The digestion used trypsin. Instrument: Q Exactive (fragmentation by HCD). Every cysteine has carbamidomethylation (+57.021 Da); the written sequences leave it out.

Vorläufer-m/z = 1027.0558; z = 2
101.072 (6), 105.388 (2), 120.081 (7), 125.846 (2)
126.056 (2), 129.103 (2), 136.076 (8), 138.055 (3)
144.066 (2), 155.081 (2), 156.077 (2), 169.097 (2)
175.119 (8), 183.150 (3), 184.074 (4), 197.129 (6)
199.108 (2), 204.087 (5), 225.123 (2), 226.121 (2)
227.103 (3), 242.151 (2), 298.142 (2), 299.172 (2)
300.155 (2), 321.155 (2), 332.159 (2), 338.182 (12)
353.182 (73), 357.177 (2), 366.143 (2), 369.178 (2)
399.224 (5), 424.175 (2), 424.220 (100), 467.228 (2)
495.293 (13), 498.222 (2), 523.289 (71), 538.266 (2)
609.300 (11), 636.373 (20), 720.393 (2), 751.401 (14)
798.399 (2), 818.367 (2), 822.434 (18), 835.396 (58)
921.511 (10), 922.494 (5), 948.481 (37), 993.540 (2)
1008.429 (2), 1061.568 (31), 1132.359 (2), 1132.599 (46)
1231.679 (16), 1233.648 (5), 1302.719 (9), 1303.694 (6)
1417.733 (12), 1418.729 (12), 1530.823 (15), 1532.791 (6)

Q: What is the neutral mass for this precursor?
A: The calculation (m/z − 1.00728) × 2 returns 2052.097 Da.

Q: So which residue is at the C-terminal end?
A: Arginine [R].

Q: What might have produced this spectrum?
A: [-17.0265]-QLQAVLDAVAIIPEAAEYR (0.99)

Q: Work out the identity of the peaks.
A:
mz,ion
175.119,y1
338.182,y2
467.228,y3
538.266,y4
609.300,y5
835.396,y7
948.481,y8
1061.568,y9
1132.599,y10
1231.679,y11
1302.719,y12
1417.733,y13
1530.823,y14
225.123,b2
353.182,b3
424.220,b4
523.289,b5
636.373,b6
751.401,b7
822.434,b8
921.511,b9
321.155,y2-NH3
818.367,y7-NH3
197.129,a2
495.293,a5
199.108,int PE-CO
227.103,int PE
242.151,int LQ
298.142,int PEA
299.172,int QAV
300.155,int LDA
357.177,int DAVA
369.178,int PEAA
399.224,int AVLD
498.222,int PEAAE
101.072,imm. Q
136.076,imm. Y
1418.729,y13 isotope

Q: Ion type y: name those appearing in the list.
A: y1, y2, y3, y4, y5, y7, y8, y9, y10, y11, y12, y13 and y14.

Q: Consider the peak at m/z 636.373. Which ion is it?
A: You are looking at b6 at m/z 636.373, which corresponds to the first 6 residues (QLQAVL), charge 1+.

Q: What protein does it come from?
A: Uncharacterized protein (D9Q98_009013, A0A9D4YTR0), residues 57 to 75.